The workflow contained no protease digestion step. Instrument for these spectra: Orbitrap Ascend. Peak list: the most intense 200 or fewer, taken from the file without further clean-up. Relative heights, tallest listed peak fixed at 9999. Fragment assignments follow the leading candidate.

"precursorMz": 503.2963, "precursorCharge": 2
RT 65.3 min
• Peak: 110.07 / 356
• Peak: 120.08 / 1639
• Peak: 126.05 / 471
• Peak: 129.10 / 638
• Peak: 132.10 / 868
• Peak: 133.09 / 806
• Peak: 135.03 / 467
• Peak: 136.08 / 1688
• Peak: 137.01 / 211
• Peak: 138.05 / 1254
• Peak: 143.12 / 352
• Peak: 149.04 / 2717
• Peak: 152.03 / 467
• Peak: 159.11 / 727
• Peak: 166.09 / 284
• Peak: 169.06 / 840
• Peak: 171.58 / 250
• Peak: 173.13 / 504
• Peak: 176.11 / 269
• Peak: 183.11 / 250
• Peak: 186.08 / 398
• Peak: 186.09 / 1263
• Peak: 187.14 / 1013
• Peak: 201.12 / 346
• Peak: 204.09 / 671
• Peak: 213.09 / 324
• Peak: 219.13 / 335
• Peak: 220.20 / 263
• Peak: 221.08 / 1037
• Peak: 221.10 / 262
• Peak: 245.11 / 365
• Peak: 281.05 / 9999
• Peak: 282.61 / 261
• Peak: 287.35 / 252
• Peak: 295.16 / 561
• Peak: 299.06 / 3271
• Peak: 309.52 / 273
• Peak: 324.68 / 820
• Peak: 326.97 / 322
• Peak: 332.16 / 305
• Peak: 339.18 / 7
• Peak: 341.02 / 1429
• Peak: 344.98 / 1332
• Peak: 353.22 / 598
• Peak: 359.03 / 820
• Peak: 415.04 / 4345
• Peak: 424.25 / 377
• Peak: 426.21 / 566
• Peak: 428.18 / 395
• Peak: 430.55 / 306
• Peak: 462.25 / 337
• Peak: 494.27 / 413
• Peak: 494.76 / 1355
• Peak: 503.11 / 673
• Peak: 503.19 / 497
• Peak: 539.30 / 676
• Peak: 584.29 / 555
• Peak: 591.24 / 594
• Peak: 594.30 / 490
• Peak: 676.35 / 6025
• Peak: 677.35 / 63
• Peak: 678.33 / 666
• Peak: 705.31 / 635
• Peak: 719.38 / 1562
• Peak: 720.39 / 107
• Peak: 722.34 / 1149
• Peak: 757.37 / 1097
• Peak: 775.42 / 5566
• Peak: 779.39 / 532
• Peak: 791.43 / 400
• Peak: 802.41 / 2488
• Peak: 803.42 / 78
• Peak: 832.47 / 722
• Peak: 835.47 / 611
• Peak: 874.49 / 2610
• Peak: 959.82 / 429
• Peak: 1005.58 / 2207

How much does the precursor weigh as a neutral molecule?
By the relation M = (m/z − 1.00728) × 2, M is 1004.578 Da.

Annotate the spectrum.
  676.35 b_6+
  775.42 b_7+
  874.49 b_8+
  132.10 y_1+
  539.30 b_5+
  426.21 b_4+
  110.07 imm(H)
  677.35 b_6+ 13C

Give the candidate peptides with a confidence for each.
1. RPGDLHVVL (highly likely)

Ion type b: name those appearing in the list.
b4, b5, b6, b7 and b8.